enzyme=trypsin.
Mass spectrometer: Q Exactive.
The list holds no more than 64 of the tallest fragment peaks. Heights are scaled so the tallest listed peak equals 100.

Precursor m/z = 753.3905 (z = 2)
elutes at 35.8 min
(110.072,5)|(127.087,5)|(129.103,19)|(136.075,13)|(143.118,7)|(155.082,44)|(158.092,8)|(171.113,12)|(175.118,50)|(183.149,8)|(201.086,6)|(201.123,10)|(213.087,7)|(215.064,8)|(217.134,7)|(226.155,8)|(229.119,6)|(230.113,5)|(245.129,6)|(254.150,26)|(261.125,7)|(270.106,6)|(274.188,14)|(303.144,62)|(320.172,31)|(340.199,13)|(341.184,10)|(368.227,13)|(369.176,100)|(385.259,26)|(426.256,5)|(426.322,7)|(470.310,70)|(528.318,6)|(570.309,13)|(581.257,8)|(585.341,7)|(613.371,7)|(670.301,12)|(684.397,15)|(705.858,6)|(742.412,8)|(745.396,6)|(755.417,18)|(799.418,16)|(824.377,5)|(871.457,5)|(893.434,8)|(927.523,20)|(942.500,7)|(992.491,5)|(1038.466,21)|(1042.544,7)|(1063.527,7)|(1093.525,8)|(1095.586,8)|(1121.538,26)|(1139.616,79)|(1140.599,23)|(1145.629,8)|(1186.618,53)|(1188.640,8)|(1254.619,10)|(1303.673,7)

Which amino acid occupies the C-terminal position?
R = arginine.

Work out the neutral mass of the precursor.
(m/z − 1.00728) × 2 = 1504.766 Da.

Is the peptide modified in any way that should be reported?
No, none to report.

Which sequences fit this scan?
YRPFAEEVEPIR, probability 99%

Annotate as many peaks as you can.
136.075: immonium Y
158.092: y1-NH3+
175.118: y1+
303.144: b2-NH3+
320.172: b2+
368.227: y3-NH3+
385.259: y3+
613.371: y5+
742.412: y6+
871.457: y7+
893.434: b7+
942.500: y8+
992.491: b8+
1121.538: b9+
1186.618: y10+

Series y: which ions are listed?
y1, y3, y5, y6, y7, y8 and y10.

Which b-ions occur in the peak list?
b2, b7, b8 and b9.

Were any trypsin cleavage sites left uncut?
Count: 0.